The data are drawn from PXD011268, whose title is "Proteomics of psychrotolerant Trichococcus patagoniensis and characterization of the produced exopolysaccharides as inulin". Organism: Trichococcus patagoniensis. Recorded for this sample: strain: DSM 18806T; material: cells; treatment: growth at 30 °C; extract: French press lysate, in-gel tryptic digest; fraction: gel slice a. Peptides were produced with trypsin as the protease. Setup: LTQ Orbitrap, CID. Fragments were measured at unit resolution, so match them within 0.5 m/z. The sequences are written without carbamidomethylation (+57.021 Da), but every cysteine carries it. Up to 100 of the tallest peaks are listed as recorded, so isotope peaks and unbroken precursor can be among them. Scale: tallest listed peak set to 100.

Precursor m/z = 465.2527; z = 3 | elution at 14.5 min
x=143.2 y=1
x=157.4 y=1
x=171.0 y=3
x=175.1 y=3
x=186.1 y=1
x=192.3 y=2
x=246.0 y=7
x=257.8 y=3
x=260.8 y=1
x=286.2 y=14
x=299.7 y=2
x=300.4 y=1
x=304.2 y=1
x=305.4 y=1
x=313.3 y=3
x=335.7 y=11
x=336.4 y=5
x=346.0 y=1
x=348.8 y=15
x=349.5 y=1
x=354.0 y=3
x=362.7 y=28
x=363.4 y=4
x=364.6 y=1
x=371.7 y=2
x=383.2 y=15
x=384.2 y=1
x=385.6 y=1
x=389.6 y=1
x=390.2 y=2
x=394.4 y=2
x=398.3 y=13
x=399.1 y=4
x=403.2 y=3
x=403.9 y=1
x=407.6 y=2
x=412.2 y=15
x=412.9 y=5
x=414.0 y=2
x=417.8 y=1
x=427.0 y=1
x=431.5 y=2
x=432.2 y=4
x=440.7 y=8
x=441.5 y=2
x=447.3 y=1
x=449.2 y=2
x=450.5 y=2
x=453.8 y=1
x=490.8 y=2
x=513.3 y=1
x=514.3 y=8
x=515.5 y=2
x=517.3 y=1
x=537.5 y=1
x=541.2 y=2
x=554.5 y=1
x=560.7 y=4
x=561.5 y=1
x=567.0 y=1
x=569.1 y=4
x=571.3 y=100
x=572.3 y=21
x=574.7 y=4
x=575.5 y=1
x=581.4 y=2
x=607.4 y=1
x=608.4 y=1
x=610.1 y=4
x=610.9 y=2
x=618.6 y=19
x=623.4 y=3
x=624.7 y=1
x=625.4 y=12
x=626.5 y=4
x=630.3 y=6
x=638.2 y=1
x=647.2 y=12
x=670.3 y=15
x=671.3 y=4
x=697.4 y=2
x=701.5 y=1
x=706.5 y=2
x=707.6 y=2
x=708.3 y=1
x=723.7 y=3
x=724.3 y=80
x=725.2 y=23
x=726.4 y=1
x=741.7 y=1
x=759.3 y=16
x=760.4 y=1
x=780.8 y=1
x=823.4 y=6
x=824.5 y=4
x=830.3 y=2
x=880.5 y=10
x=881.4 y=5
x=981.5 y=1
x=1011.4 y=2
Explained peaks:
m/z 175.1: y1 +R
m/z 246.0: y2 +A
m/z 383.2: y3 +H
m/z 192.3: y3++
m/z 514.3: y4 +M
m/z 571.3: y5 +G
m/z 286.2: y5++
m/z 670.3: y6 +V
m/z 335.7: y6++
m/z 569.1: y10++
m/z 618.6: y11++ +V
m/z 647.2: y12++ +G
m/z 625.4: b6
m/z 313.3: b6++
m/z 724.3: b7 +V
m/z 362.7: b7++
m/z 823.4: b8 +V
m/z 412.2: b8++
m/z 880.5: b9 +G
m/z 440.7: b9++
m/z 1011.4: b10 +M
m/z 574.7: b11++ +H
m/z 403.2: b8-H2O++
m/z 384.2: y3 iso1
m/z 515.5: y4 iso1
m/z 572.3: y5 iso1
m/z 626.5: b6 iso1
m/z 671.3: y6 iso1
m/z 725.2: b7 iso1
m/z 824.5: b8 iso1
m/z 881.4: b9 iso1
Potential peptides:
  TGVRPNVVGMHAR, probability 0.99
Modifications: none
Formula: C58H100N22O16S
Calculated mass: 1392.7408 Da
Precursor error: -3.3 ppm
Matched intensity: 73%
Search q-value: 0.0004
From protein: Aldehyde-alcohol dehydrogenase (C8U37_1337, A0A2T5I843)
Residues: 304-316
Taxon: Trichococcus patagoniensis
Neutral mass: 1392.736 Da